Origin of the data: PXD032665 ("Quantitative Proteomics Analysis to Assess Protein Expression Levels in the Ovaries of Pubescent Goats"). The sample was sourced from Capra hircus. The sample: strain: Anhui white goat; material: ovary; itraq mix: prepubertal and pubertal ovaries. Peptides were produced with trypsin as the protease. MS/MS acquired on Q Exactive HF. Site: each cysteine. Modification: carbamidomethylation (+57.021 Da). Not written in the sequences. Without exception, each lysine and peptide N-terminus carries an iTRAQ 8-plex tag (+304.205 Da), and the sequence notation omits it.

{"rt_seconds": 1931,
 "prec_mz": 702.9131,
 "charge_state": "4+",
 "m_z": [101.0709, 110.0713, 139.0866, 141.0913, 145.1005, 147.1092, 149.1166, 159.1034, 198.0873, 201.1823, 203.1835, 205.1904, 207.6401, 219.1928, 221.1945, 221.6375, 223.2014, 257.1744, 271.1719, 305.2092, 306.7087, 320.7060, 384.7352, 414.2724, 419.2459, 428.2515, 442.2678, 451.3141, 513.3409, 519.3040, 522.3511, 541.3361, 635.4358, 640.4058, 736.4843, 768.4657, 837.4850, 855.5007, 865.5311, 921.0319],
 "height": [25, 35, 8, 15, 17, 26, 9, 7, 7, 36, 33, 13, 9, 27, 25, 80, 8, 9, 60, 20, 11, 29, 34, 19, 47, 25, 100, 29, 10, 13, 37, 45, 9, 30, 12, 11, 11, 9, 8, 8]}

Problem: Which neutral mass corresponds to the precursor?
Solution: Taking the proton mass 1.00728 off the m/z and then multiplying by 4 gives 2807.623 Da.

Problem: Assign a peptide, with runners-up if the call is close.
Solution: HVVQSISAQQEKETIAK
Match confidence: 0.99

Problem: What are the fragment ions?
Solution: b1 442.2678, b1(2+) 221.6375, b2(2+) 271.1719, b5-H2O(2+) 419.2459, b2 541.3361, y2 522.3511, imm H 110.0713, b4(2+) 384.7352, b3 640.4058, y1 451.3141, b3(2+) 320.7060, b5(2+) 428.2515, imm Q 101.0709, cleaved tag 305.2092, a1 414.2724, b7-H2O(2+) 519.3040, y4 736.4843, b5-H2O 837.4850, b4 768.4657, a2 513.3409, b5 855.5007, y3 635.4358, y11(2+) 921.0319, y5 865.5311

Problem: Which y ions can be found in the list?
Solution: y1, y2, y3, y4, y5 and y11.

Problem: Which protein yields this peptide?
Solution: ATP synthase subunit b (ATP5PB, A0A8C2PBB6), residues 255 to 271.

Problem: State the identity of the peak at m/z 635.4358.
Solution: m/z 635.4358 represents y3, namely the last 3 residues (IAK), charge 1+.

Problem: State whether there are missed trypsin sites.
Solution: No cut occurred after K12, so the count is 1.